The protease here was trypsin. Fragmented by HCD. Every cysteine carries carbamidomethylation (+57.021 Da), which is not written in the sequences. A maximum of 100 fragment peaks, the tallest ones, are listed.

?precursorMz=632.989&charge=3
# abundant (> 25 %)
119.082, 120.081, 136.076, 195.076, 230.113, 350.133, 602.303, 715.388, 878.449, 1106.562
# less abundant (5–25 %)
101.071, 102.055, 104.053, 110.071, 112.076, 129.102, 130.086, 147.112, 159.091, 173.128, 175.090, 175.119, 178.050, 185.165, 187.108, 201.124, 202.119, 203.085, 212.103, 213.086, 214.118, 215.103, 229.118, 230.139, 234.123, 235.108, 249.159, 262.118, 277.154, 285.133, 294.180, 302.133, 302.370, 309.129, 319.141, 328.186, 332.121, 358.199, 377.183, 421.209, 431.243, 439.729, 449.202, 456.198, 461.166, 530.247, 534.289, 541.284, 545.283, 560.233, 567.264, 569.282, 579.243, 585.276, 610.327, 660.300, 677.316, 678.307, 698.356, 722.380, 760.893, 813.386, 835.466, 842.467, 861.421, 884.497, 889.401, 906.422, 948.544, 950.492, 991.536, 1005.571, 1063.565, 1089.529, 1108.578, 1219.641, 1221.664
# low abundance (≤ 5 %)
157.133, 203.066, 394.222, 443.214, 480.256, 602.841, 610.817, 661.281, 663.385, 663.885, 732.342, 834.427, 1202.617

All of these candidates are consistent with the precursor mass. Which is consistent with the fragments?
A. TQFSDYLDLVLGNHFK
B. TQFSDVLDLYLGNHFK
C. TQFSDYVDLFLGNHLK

(B)
Matched b and y ions per candidate: 12 for A, 20 for B and 6 for C.

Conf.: 99%
Peak identities:
230.113 → b2
136.076 → imm. Y
602.303 → y5
878.449 → y7
715.388 → y6
120.081 → imm. F
1106.562 → y9
350.133 → FSD internal
991.536 → y8
1219.641 → y10
302.133 → SDV internal
585.276 → y5-NH3
229.118 → LD internal
332.121 → FSD-H2O internal
129.102 → y1-H2O
449.202 → FSDV internal
294.180 → y2
678.307 → b6
431.243 → y3
212.103 → b2-H2O
110.071 → imm. H
201.124 → LD-CO internal
698.356 → y6-NH3
147.112 → y1
309.129 → GNH internal
187.108 → DV-CO internal
545.283 → y4
202.119 → a2
377.183 → b3
906.422 → b8
660.300 → b6-H2O
130.086 → y1-NH3
328.186 → DVL internal
861.421 → y7-NH3
215.103 → DV internal
235.108 → FS internal
285.133 → HF internal
579.243 → b5
1089.529 → y9-NH3
101.071 → imm. Q
358.199 → y6(2+)
889.401 → b8-NH3
213.086 → b2-NH3
456.198 → GNHF internal
760.893 → y13(2+)
610.327 → y10(2+)
439.729 → y7(2+)
277.154 → y2-NH3
1202.617 → y10-NH3
834.427 → y14(2+)
203.066 → SD internal
443.214 → DVLD internal
661.281 → b6-NH3